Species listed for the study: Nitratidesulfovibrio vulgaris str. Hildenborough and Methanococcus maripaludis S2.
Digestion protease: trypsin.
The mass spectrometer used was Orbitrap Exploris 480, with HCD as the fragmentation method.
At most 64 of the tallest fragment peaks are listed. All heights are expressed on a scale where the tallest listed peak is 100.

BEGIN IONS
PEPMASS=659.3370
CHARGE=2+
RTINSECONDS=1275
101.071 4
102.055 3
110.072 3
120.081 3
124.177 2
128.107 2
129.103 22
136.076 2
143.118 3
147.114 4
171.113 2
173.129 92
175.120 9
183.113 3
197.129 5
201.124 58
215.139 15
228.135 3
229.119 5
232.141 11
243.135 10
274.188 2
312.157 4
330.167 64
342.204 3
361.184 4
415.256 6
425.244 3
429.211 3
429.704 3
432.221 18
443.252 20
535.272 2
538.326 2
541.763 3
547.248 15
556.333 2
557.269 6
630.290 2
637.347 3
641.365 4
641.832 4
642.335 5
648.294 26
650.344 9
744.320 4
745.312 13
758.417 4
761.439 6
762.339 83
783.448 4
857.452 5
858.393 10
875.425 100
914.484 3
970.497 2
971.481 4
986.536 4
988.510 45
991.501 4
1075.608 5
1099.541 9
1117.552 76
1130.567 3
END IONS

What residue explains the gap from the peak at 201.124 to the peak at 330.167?
The residue mass of glutamate (E) is 129.043, which matches the gap of 129.043.

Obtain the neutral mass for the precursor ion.
(m/z − 1.00728) × 2 = 1316.659 Da.

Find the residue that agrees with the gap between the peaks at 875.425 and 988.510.
Taking the difference yields 113.085, in agreement with leucine or isoleucine (L/I), residue mass 113.084.

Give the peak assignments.
175.120 (y1) | 232.141 (y2) | 361.184 (y3) | 432.221 (y4) | 547.248 (y5) | 648.294 (y6) | 762.339 (y7) | 875.425 (y8) | 988.510 (y9) | 1117.552 (y10) | 201.124 (b2) | 330.167 (b3) | 443.252 (b4) | 556.333 (b5) | 630.290 (y6-H2O) | 745.312 (y7-NH3) | 858.393 (y8-NH3) | 429.211 (y8-H2O 2+) | 429.704 (y8-NH3 2+) | 970.497 (y9-H2O) | 971.481 (y9-NH3) | 1099.541 (y10-H2O) | 183.113 (b2-H2O) | 312.157 (b3-H2O) | 425.244 (b4-H2O) | 538.326 (b5-H2O) | 173.129 (a2) | 415.256 (a4) | 215.139 (int EI-CO) | 228.135 (int LN) | 229.119 (int VE) | 243.135 (int EI) | 342.204 (int VEI) | 102.055 (imm E)

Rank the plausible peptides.
1) TVEILNTDAEGR (99%)

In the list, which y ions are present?
y1, y2, y3, y4, y5, y6, y7, y8, y9 and y10.

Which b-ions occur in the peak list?
b2, b3, b4 and b5.

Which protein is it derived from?
Probable cytosol aminopeptidase (pepA, Q72F03, Nitratidesulfovibrio vulgaris), residues 346 to 357.